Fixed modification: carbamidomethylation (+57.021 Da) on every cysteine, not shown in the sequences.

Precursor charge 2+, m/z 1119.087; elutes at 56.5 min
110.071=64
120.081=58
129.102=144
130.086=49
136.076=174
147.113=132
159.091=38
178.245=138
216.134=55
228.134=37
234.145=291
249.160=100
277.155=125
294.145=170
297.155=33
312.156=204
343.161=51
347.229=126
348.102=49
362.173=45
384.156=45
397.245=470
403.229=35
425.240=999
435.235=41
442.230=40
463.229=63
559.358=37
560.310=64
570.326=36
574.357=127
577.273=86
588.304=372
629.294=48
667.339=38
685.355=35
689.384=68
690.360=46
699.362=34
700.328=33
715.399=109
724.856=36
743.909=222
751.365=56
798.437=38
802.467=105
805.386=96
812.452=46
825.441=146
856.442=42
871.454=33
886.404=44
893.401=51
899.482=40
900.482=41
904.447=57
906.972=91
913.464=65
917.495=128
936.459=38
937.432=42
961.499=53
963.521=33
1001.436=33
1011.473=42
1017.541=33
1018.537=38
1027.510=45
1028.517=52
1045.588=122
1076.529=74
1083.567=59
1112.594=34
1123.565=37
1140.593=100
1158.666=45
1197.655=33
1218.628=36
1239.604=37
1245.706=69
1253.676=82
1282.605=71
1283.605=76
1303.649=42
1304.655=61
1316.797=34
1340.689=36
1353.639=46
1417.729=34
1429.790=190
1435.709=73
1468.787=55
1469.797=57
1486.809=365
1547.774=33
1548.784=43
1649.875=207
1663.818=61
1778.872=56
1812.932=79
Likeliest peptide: [Gln->pyro-Glu]-QTVLYYGPSSLKDIDNLLSK - 99%
Mods: cyclisation to pyroglutamate on the N-terminus
Explained intensity: 66%
Bond coverage: 15 of 19
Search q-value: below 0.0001
Order taken from the database: Q1-V3, P8-S9, N16-L17
Peak labels: 147.113 y1, 234.145 y2, 347.229 y3, 574.357 y5, 689.384 y6, 802.467 y7, 917.495 y8, 1045.588 y9, 1158.666 y10, 1245.706 y11, 1429.790 y13, 715.399 y13++, 1486.809 y14, 743.909 y14++, 1649.875 y15, 825.441 y15++, 1812.932 y16, 906.972 y16++, 963.521 y17++, 312.156 b3, 425.240 b4, 588.304 b5, 751.365 b6, 1435.709 b13, 1548.784 b14, 1663.818 b15, 129.102 y1-H2O, 130.086 y1-NH3, 216.134 y2-H2O, 899.482 y8-H2O, 1469.797 y14-NH3, 294.145 b3-H2O, 1303.649 b12-NH3, 397.245 a4, 560.310 a5, 228.134 int NL, 343.161 int IDN, 384.156 int YYG, 136.076 immonium Y, 900.482 y8-H2O isotope, 1304.655 b12-NH3 isotope
Likely co-fragmented peptide: IYLPM[Oxidation]VGMM[Oxidation]GIDWAYGFDK [z=2] - 277.155 b2, 629.294 y5, 700.328 y6, 886.404 y7, 1001.436 y8

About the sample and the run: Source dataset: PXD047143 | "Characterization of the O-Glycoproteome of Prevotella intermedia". The sample originates from Prevotella intermedia ATCC 25611 = DSM 20706. Sample details: strain: ATCC 25611. Proteolysis was carried out with trypsin. Which instrument? Orbitrap Fusion Lumos.